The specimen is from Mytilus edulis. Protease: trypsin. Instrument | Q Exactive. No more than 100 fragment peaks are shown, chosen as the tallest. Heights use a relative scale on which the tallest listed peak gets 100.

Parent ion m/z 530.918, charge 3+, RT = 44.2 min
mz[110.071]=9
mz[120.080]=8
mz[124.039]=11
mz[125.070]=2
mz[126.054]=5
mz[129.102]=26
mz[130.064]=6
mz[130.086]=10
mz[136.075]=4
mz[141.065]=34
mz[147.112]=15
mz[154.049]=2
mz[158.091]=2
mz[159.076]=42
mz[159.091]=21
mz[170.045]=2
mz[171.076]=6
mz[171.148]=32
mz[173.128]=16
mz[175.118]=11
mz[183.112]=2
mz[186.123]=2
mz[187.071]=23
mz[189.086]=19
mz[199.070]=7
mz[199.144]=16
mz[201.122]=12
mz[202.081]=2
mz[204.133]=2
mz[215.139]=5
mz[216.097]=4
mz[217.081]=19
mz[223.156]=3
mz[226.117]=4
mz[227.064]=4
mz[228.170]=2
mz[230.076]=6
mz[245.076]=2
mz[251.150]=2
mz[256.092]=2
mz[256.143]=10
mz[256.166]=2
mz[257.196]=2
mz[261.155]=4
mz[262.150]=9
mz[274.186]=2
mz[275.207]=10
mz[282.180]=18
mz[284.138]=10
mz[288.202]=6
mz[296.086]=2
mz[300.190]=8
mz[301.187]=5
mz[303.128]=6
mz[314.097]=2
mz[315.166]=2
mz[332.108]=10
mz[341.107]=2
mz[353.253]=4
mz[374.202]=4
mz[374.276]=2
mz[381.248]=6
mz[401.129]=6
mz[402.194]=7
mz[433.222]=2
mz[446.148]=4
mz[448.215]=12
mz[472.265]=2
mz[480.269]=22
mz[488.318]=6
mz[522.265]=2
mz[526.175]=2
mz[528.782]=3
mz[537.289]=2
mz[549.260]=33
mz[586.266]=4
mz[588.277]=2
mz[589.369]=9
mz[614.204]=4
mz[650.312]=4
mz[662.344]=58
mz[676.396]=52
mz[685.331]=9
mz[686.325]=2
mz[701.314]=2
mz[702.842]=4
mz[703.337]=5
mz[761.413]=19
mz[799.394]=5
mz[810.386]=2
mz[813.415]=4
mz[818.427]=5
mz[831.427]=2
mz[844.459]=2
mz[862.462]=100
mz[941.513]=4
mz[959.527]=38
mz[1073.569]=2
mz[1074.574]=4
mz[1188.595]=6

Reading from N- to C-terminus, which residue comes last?
The residue is lysine (K).

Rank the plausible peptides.
GESEDNPWSTNVKK
Estimated confidence: confident
Close rivals: none in contention

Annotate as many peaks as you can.
* 676.396 = y6
* 159.076 = a2
* 959.527 = y8
* 129.102 = y1-18
* 187.071 = b2
* 480.269 = y8(2+)
* 159.091 = imm. W
* 147.112 = y1
* 275.207 = y2
* 130.086 = y1-17
* 332.108 = internal SED
* 685.331 = internal PWSTNV
* 589.369 = y5
* 402.194 = internal STNV
* 303.128 = internal STN
* 1188.595 = y10
* 488.318 = y4
* 703.337 = y12(2+) isotope
* 650.312 = y11-18(2+)
* 702.842 = y12(2+)
* 614.204 = b6-18
* 446.148 = internal SEDN
* 941.513 = y8-18
* 1073.569 = y9
* 314.097 = internal SED-18
* 374.276 = y3
* 844.459 = y7-18
* 257.196 = y2-18
* 256.092 = b3-18
* 537.289 = y9(2+)
* 315.166 = internal TNV

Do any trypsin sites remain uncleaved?
Cleavage did not occur after K13; the total is 1.

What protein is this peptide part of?
Vitellogenin domain-containing protein (MEDL_2889, A0A8S3PUD9), residues 59 to 72.

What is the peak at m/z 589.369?
m/z 589.369 represents y5, namely the last 5 residues (TNVKK), charge 1+.

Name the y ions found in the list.
y1, y2, y3, y4, y5, y6, y8, y9, y10 and y12.